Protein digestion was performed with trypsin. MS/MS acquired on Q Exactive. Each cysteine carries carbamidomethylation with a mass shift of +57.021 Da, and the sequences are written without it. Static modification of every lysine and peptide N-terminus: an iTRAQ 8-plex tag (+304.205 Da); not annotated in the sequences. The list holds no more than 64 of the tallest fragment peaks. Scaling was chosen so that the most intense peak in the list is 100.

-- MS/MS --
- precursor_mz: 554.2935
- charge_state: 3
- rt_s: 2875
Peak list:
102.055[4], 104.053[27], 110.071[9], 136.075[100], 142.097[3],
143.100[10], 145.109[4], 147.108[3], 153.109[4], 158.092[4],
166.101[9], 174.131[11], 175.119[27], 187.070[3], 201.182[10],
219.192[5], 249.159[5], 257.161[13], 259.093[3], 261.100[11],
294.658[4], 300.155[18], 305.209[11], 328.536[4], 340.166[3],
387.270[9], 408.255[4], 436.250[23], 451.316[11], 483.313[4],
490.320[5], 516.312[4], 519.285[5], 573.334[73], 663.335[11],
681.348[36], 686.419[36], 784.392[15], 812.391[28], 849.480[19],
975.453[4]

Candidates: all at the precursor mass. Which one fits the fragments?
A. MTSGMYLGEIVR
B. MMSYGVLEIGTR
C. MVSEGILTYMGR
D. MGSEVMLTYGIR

A, which is MTSGMYLGEIVR. Totals of matched b and y ions: 10 for A, 2 for B, 2 for C and 2 for D.

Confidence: high
Marked peaks:
| m/z | ion |
|---|---|
| 175.119 | y1 |
| 387.270 | y3 |
| 516.312 | y4 |
| 573.334 | y5 |
| 686.419 | y6 |
| 849.480 | y7 |
| 436.250 | b1 |
| 681.348 | b4 |
| 812.391 | b5 |
| 975.453 | b6 |
| 158.092 | y1-NH3 |
| 257.161 | y2-NH3 |
| 663.335 | b4-H2O |
| 408.255 | a1 |
| 784.392 | a5 |
| 187.070 | int GE |
| 300.155 | int LGE |
| 102.055 | E immonium |
| 104.053 | M immonium |
| 136.075 | Y immonium |
| 305.209 | intact tag |